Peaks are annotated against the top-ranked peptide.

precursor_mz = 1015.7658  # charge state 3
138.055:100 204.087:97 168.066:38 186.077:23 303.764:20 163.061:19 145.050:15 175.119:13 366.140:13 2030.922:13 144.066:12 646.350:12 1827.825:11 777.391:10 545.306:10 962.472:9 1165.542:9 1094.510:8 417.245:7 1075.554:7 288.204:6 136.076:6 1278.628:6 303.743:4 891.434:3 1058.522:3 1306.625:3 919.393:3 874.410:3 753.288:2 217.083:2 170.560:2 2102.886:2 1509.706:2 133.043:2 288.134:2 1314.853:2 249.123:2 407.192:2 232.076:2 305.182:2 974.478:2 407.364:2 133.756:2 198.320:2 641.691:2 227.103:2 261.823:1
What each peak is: 175.12 (y1), 288.20 (y2), 417.25 (y3), 545.31 (y4), 646.35 (y5), 777.39 (y6), 891.43 (y7), 962.47 (y8), 1075.55 (y9), 1306.63 (y11), 407.19 (b4), 753.29 (b7), 874.41 (y7-NH3), 1058.52 (y9-NH3), 288.13 (b3-H2O), 919.39 (b9-H2O), 138.06 (oxonium HexNAc fragment), 144.07 (oxonium HexNAc fragment), 168.07 (oxonium HexNAc-2H2O), 186.08 (oxonium HexNAc-H2O), 204.09 (oxonium HexNAc), 366.14 (oxonium HexHexNAc), 1827.83 (Y0), 2030.92 (Y1), 217.08 (int(TD)), 232.08 (int(C(+57.02)A)), 249.12 (int(TF)), 133.04 (imm C(cam))
Peptide call: GTFTDC(+57.02)ALAN(+1216.42)MTQEIR selected as M+1
Match confidence: highly likely
Modifications: carbamidomethylation on C6 and an N-glycan of composition HexNAc2Hex5 on N10 | Molecular formula: C121H198N24O62S2 | Intensity explained: 79% | Bond coverage: 11 of 15 | Protein match: Collagen alpha-2(VI) chain (COL6A2, A0A9L0T114) | Protein positions: 127-142 | Order not fixed by the main ion series: G1-T4, C6-A7

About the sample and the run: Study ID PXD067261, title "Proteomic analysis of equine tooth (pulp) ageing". The material is from Equus caballus. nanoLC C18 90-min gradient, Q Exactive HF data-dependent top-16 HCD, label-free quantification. The sample: material: dental pulp of cheek tooth; extract: guanidine hydrochloride extract. Enzyme: trypsin. The instrument was Q Exactive HF.